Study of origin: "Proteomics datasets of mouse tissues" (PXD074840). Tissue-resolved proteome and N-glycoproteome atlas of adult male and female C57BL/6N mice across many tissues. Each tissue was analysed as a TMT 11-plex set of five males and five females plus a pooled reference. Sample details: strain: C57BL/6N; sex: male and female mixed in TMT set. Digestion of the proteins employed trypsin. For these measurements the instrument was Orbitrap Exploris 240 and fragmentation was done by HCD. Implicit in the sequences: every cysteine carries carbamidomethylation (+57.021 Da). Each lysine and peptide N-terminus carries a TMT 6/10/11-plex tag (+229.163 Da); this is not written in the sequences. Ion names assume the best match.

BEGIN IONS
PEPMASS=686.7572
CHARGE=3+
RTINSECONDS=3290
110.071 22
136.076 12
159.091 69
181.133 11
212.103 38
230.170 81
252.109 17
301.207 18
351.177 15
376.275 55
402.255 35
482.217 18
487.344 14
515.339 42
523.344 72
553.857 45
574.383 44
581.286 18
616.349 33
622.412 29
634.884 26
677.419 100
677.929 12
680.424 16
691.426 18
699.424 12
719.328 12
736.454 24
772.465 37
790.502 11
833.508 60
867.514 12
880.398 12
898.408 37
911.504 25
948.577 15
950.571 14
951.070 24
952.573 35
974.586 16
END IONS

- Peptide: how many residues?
  Length: 13 residues.

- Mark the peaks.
  376.275: y1
523.344: y2
677.419: y4
790.502: y5
574.383: y6++
680.424: y8++
772.465: y10++
301.207: b1
402.255: b2
515.339: b3
699.424: b5
911.504: b7
634.884: b8++
691.426: b9++
487.344: a3
867.514: internal PSPDKL
230.170: intact tag

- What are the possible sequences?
  1) ATLPSPDKLPGFK | high

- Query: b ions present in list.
  b1, b2, b3, b5, b7, b8 and b9.

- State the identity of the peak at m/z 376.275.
  m/z 376.275 represents y1, namely the last residue (K), charge 1+.

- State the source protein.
  Ubiquitin-like modifier-activating enzyme 1 (Uba1, Q02053), residues 831 to 843.

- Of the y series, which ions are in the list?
  y1, y2, y4, y5, y6, y8 and y10.